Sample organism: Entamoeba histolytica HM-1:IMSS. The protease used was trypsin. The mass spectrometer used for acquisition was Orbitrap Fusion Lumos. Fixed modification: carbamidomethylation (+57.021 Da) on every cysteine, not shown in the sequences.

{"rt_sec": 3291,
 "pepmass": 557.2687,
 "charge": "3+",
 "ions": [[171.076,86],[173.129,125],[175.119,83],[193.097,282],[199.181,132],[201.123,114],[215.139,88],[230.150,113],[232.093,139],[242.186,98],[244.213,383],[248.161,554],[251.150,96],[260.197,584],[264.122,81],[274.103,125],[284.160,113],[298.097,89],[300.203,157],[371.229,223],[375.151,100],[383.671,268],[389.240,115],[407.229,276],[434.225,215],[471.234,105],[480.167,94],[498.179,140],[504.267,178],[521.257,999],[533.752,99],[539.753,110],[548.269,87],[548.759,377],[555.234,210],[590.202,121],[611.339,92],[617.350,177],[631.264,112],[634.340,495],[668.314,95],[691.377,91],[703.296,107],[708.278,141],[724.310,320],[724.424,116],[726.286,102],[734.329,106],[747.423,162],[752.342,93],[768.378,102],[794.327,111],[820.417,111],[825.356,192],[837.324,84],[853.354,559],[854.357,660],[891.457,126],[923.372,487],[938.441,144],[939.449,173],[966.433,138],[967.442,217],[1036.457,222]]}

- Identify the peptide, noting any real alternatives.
  1. GYIHCYELISGETK (confidence 99%)

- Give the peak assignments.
  y5 (521.26), y2 (248.16), y6 (634.34), b7 (923.37), a2 (193.10), LISG internal (371.23), b8 (1036.46), y4 (434.23), y7 (747.42), SGE internal (274.10), HCYE internal (590.20), y2-H2O (230.15), b5 (631.26), b6 (794.33), b4 (471.23), SGET internal (375.15)